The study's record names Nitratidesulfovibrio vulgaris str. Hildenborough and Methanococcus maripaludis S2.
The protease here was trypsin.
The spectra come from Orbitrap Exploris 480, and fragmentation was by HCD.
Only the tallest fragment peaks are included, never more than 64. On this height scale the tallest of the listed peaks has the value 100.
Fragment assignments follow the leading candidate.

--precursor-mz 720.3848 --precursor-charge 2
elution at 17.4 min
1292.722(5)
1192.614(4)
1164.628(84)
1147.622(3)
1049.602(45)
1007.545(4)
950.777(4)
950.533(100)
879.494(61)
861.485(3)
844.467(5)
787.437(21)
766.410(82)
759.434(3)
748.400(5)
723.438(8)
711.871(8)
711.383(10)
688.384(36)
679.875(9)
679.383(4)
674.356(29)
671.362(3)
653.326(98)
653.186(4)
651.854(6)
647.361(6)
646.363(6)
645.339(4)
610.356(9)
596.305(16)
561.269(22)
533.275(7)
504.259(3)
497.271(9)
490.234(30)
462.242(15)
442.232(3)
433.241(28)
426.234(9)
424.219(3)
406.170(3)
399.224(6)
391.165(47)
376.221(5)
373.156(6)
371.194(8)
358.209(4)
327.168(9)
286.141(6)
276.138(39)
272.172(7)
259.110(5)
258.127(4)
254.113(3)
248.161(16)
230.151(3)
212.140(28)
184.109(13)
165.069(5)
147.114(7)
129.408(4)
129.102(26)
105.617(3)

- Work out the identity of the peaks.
  147.114 y1, 248.161 y2, 376.221 y3, 433.241 y4, 596.305 y5, 653.326 y6, 327.168 y6^2, 766.410 y7, 879.494 y8, 950.533 y9, 1049.602 y10, 1164.628 y11, 1292.722 y12, 276.138 b2, 391.165 b3, 490.234 b4, 561.269 b5, 674.356 b6, 787.437 b7, 844.467 b8, 1192.614 b11, 129.102 y1-18, 230.151 y2-18, 358.209 y3-18, 748.400 y7-18, 861.485 y8-18, 212.140 b2-64, 258.127 b2-18, 259.110 b2-17, 373.156 b3-18, 426.234 b4-64, 497.271 b5-64, 610.356 b6-64, 723.438 b7-64, 462.242 a4, 533.275 a5, 646.363 a6, 688.384 parent-64^2, 711.383 parent-18^2, 711.871 parent-17^2, 286.141 internal DVA, 399.224 internal DVAI, 406.170 internal GYGQ

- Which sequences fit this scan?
  M[Oxidation]KDVAIIGYGQTK, near certain, 99%

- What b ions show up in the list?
  b2, b3, b4, b5, b6, b7, b8 and b11.

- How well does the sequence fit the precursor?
  Calculated m/z 720.3818 implies an error of +4.2 ppm.

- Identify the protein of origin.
  Acetyl-CoA C-acetyltransferase (MMP1212, Q6LXY2, Methanococcus maripaludis), residues 1 to 13.